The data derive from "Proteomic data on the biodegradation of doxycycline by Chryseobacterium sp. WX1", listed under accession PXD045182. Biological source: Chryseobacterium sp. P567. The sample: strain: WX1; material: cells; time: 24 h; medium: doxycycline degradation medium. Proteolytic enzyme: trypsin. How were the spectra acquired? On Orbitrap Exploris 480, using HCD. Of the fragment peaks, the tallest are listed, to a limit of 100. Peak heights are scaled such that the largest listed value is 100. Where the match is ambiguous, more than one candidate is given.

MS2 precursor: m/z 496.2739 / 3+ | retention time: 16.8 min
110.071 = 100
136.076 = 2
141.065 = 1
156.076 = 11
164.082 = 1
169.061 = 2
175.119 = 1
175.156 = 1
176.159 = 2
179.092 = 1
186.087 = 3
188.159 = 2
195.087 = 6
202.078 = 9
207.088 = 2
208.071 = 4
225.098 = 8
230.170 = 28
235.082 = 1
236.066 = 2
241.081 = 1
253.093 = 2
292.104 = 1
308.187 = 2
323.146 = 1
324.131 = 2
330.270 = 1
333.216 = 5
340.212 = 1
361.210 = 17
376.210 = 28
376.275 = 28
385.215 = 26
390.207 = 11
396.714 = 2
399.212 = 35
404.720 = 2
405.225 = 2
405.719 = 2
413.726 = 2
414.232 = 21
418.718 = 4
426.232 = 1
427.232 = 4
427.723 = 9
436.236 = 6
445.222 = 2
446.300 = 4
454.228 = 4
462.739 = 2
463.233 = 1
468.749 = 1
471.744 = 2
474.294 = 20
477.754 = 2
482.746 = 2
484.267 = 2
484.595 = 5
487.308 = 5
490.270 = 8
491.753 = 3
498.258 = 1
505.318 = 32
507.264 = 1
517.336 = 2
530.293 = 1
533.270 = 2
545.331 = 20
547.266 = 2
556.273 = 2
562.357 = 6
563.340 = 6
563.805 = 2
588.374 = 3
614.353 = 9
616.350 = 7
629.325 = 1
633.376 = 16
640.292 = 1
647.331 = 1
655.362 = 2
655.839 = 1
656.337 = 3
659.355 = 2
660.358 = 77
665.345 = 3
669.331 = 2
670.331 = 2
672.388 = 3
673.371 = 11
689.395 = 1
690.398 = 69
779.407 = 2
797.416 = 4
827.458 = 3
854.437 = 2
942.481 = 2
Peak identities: 376.275 [y(1) +K(tmt)], 505.318 [y(2) +E], 633.376 [y(3) +Q], 690.398 [y(4) +G], 827.458 [y(5) +H], 414.232 [y(5)²⁺], 942.481 [y(6) +N(deam)], 471.744 [y(6)²⁺], 507.264 [y(7)²⁺ +A], 563.805 [y(8)²⁺ +I], 361.210 [b(1) +(tmt)-M], 474.294 [b(2) +I], 545.331 [b(3) +A], 660.358 [b(4) +N(deam)], 797.416 [b(5) +H], 399.212 [b(5)²⁺], 854.437 [b(6) +G], 427.723 [b(6)²⁺], 491.753 [b(7)²⁺ +Q], 556.273 [b(8)²⁺ +E], 487.308 [y(2)-H2O], 616.350 [y(3)-NH3], 308.187 [y(3)-H2O²⁺], 672.388 [y(4)-H2O], 673.371 [y(4)-NH3], 405.225 [y(5)-H2O²⁺], 405.719 [y(5)-NH3²⁺], 462.739 [y(6)-H2O²⁺], 463.233 [y(6)-NH3²⁺], 498.258 [y(7)-H2O²⁺], 779.407 [b(5)-H2O], 390.207 [b(5)-H2O²⁺], 418.718 [b(6)-H2O²⁺], 482.746 [b(7)-H2O²⁺], 547.266 [b(8)-H2O²⁺], 333.216 [a(1)], 446.300 [a(2)], 517.336 [a(3)], 490.270 [p-H2O³⁺], 186.087 [int(GQ)], 195.087 [int(HG)], 225.098 [int(N(deam)H-CO)], 253.093 [int(N(deam)H)], 323.146 [int(HGQ)], 324.131 [int(AN(deam)H)], 110.071 [immonium H], 230.170 [intact tag]
Rank 1: (tmt)-MIAN(deam)HGQEK(tmt) [confident]
Calculated monoisotopic mass: 1485.8015 Da; Share of listed intensity explained: 77%; Bond coverage: 8 of 8; Residues whose order the peaks leave open: none